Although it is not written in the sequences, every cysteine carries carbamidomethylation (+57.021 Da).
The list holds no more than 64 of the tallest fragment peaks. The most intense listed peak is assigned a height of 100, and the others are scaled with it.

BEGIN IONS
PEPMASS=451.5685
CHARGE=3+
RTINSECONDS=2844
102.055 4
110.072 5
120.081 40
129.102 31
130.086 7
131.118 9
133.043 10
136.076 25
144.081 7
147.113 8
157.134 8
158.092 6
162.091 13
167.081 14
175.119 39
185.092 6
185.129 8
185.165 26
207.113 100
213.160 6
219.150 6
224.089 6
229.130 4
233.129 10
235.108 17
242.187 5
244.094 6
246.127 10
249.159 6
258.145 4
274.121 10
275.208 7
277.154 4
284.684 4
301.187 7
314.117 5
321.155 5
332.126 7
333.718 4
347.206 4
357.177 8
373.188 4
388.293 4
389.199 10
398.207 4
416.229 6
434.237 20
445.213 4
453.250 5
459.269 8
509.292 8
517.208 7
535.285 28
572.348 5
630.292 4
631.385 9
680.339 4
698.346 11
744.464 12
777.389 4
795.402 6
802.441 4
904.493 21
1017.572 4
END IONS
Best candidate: EMALLPYTSTAR
Assignment confidence: 99%
Also possible: none found
Elemental formula: C59H97N15O19S
Calculated monoisotopic mass: 1351.6806 Da
Precursor error: +2.3 ppm
Matched intensity: 27%
Bonds covered: 8 of 11
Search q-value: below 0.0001
Protein match: Small ribosomal subunit protein bS18 (rpsR, A0ABY6I8E0)
Location: 67-78
Observed mass: 1351.684 Da
Fragment assignments:
y1 175.12
y3 347.21
y4 434.24
y5 535.29
y6 698.35
y7 795.40
y7++ 398.21
b3 332.13
b4 445.21
y1-NH3 158.09
y2-NH3 229.13
y4-H2O 416.23
y6-H2O 680.34
y7-H2O 777.39
y7-H2O++ 389.20
b3-H2O 314.12
a1 102.06
imm Y 136.08
Likely co-fragmented peptide: SFVLCLNEIKK [z=3] - y1 147.11, b2 235.11, y2 275.21, y3 388.29, y6 744.46, y7 904.49, y8 1017.57

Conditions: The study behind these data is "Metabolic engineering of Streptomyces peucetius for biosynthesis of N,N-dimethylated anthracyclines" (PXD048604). Organism of origin: Streptomyces peucetius subsp. caesius. The sample was digested using trypsin. Acquisition details: instrument Q Exactive HF, fragmentation HCD.